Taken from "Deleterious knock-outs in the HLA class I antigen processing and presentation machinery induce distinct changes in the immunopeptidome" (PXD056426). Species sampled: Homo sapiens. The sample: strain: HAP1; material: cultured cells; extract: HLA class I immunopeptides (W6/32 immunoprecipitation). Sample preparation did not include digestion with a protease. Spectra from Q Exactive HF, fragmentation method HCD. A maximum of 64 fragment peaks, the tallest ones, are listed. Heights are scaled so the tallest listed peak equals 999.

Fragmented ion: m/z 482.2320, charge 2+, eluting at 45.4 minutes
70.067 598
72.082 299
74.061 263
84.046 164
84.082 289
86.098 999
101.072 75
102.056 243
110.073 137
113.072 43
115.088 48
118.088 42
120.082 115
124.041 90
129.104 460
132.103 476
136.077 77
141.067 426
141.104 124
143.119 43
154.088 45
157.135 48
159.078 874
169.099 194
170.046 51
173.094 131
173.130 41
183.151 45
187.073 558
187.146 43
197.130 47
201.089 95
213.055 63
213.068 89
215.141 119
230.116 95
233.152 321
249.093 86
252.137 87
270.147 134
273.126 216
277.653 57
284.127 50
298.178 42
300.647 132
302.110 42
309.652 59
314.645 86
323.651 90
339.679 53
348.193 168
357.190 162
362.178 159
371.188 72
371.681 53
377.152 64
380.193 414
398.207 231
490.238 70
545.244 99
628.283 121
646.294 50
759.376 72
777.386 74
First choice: GEPATQM[+15.9949]TL
Match confidence: 75%
Not ruled out: GEPSTQMTL (25%)
More than one sequence is compatible with the scan.
Peaks accounted for, taking the likeliest candidate: 132.103 y1+, 233.152 y2+, 380.193 y3+, 777.386 y7+, 187.073 b2+, 284.127 b3+, 215.141 y2-H2O+, 362.178 y3-H2O+, 490.238 y4-H2O+, 759.376 y7-H2O+, 159.078 a2+, 141.104 int PA-CO, 169.099 int PA, 173.094 int AT, 230.116 int TQ, 249.093 int M[+15.9949]T, 252.137 int PAT-H2O, 270.147 int PAT, 377.152 int TQM[+15.9949], 398.207 int PATQ, 545.244 int PATQM[+15.9949], 646.294 int PATQM[+15.9949]T, 70.067 immonium P, 74.061 immonium T, 84.046 immonium E-H2O, 86.098 immonium L/I, 101.072 immonium Q, 102.056 immonium E